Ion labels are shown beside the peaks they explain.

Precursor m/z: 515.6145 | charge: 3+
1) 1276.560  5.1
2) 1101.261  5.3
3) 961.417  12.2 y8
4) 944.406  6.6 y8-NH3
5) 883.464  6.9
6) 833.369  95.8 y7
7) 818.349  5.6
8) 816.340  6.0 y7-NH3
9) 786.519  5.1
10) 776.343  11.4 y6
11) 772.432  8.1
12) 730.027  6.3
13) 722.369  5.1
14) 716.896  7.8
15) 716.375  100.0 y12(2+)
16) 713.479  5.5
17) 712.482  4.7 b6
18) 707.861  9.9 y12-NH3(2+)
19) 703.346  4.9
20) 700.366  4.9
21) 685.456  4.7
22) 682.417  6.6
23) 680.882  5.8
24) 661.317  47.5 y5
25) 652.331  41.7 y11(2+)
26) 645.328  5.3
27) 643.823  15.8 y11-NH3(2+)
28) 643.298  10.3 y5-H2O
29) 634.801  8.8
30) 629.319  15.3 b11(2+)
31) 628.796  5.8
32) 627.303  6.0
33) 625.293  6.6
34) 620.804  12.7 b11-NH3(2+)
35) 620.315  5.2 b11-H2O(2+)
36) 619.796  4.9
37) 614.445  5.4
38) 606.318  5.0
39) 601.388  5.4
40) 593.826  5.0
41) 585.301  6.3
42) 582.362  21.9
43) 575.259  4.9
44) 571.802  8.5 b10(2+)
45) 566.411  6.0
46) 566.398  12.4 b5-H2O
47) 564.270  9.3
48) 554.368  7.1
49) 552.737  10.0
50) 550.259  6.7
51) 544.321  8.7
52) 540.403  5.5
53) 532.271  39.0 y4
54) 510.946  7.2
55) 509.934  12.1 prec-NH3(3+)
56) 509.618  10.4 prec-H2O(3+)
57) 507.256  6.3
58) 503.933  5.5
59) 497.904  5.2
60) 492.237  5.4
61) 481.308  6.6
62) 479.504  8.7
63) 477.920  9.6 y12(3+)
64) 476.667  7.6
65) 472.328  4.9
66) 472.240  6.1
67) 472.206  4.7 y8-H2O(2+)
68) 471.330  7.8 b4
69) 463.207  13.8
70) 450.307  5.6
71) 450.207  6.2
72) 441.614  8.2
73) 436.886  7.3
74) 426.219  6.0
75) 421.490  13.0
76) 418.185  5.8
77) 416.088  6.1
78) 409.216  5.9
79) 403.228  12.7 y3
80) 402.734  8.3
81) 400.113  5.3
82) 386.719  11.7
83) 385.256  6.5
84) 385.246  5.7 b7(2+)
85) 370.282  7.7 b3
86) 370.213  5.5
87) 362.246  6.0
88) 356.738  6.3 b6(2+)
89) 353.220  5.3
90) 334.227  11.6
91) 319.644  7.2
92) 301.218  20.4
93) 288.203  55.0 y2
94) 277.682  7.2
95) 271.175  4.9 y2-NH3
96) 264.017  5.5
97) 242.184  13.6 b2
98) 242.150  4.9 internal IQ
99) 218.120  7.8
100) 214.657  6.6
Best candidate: IKKTIQGDEEDLR 0.99
Monoisotopic mass: 1543.8206 Da
Precursor mass error: +0.7 ppm
Explained intensity: 56%
Backbone bonds with an ion: 11 of 12
Source protein: Alpha-soluble NSF attachment protein (Napa, Q9DB05)
Residues: 283-295
Taxon: Mus musculus
Precursor neutral mass: 1543.822 Da
Residues the ladder does not order: L12-R13

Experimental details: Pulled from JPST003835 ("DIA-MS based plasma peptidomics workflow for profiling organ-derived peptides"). The sample is from Mus musculus. Recorded for this sample: material: hippocampus; extract: endogenous peptide extract. Digestion enzyme: none used. The mass spectrometer used for acquisition was timsTOF HT.